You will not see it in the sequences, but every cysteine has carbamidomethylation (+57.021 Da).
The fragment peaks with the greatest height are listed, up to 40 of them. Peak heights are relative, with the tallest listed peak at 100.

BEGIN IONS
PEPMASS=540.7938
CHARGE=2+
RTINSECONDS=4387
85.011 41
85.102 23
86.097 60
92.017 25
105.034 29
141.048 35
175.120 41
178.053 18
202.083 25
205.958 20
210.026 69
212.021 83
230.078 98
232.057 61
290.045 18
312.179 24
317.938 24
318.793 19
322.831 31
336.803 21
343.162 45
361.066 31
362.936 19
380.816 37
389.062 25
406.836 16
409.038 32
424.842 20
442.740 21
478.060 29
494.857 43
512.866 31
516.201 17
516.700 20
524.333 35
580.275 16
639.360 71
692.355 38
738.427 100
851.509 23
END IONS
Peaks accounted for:
imm L/I	86.097
y1	175.120
a2	202.083
b2	230.078
y2	312.179
b3	343.162
y4	524.333
y5	639.360
y6	738.427
y7	851.509
Candidates, best first:
1. NDIVDVIHR | high, 99%
Formula: C46H77N15O15
Calculated monoisotopic mass: 1079.5724 Da
Precursor error: +0.6 ppm
Matched intensity: 36%
Backbone bonds with an ion: 6 of 8
Measured neutral mass: 1079.573 Da
Residues the ladder does not order: N1-D2, V6-I7

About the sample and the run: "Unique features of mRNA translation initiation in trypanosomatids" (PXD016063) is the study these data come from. Species in the dataset: Leishmania tarentolae and Trypanosoma cruzi strain CL Brener. Proteins were digested with trypsin. Source instrument: Q Exactive.